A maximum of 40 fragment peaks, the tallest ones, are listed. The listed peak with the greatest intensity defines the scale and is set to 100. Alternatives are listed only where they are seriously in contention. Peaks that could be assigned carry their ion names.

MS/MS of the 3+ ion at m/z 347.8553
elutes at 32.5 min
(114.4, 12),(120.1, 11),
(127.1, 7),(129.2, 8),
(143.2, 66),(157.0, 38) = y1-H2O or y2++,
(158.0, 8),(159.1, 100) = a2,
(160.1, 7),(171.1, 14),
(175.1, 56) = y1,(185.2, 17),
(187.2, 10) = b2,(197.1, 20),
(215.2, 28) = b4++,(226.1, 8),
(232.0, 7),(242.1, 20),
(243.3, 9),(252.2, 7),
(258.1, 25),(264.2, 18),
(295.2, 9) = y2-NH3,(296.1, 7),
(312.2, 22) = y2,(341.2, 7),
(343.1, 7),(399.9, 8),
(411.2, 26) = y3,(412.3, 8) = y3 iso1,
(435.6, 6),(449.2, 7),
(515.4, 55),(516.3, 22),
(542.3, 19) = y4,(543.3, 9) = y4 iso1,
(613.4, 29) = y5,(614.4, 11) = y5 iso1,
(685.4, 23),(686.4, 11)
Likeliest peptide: SVELAMVHR
Certainty: very high, 99%
Competing matches: nothing close
Precursor error: +0.4 ppm
Explained intensity: 47%
Backbone bonds with an ion: 6 of 8
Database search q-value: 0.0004

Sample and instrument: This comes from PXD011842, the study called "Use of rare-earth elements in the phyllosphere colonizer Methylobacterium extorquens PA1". The sample was sourced from Methylorubrum extorquens PA1. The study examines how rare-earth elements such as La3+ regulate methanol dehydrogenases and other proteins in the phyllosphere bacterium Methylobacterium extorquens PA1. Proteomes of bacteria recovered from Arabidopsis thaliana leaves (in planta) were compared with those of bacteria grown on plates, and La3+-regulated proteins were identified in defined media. Sample details: strain: PA1; material: bacterial cells. The proteins underwent trypsin digestion. The spectra come from Orbitrap Fusion, and fragmentation was by HCD. The fragment scans are low resolution (about ±0.5 m/z).